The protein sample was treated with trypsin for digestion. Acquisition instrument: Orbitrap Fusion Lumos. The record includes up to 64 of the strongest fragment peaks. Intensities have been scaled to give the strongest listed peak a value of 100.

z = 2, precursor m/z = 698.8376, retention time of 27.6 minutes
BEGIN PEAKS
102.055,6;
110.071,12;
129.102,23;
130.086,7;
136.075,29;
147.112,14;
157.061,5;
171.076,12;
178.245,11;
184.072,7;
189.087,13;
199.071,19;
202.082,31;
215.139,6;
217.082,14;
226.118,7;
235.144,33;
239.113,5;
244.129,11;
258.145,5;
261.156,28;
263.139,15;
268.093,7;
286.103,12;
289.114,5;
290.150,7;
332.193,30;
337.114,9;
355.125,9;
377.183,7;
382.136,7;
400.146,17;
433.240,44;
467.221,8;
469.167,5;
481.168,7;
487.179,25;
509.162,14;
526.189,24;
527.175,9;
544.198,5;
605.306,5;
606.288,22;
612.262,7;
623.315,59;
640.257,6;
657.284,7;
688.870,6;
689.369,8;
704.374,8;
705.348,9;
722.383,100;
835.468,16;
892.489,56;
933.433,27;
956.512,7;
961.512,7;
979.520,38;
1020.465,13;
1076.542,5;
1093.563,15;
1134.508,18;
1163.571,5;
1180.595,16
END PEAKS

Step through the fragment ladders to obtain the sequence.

A neutral mass of 1395.661 Da follows from the precursor at m/z 698.8376 with charge 2+.

The y-ion series, read from the C-terminus, with a start of 19.018 (water plus a proton):
y1 147.112: +128.094 = K
y2 261.156: +114.044 = N
y3 332.193: +71.037 = A
y4 433.240: +101.047 = T
y5 623.315: +190.075 = W(+3.99)
y6 722.383: +99.068 = V
y7 835.468: +113.085 = L/I
y8 892.489: +57.021 = G
y9 979.520: +87.031 = S
y10 1093.563: +114.043 = N
y11 1180.595: +87.032 = S
The last y ion falls 216.07 short of MH+, which corresponds to a gap that may be D + T, or E + S (this step gives no order)

The steps fix <gap 216.07>SNSGLVW[Trp->Kynurenin]TANK, where a mass stands for residues that they leave open. L stands for leucine or isoleucine, which have the same mass.

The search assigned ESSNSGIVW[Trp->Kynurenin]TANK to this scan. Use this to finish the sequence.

216.07 = ES (calculated 216.075)
The peptide's calculated mass is 1395.663 Da.

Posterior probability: 0.90
Matched peaks: 147.112 -> y1, 261.156 -> y2, 332.193 -> y3, 433.240 -> y4, 623.315 -> y5, 722.383 -> y6, 835.468 -> y7, 892.489 -> y8, 979.520 -> y9, 1093.563 -> y10, 1180.595 -> y11, 217.082 -> b2, 129.102 -> y1-H2O, 130.086 -> y1-NH3, 244.129 -> y2-NH3, 605.306 -> y5-H2O, 606.288 -> y5-NH3, 704.374 -> y6-H2O, 961.512 -> y9-H2O, 1076.542 -> y10-NH3, 1163.571 -> y11-NH3, 199.071 -> b2-H2O, 286.103 -> b3-H2O, 400.146 -> b4-H2O, 487.179 -> b5-H2O, 544.198 -> b6-H2O, 657.284 -> b7-H2O, 102.055 -> a1, 189.087 -> a2, 184.072 -> internal-SN-H2O, 202.082 -> internal-SN, 258.145 -> internal-SGI, 289.114 -> internal-SSN, 290.150 -> internal-VW[Trp->Kynurenin]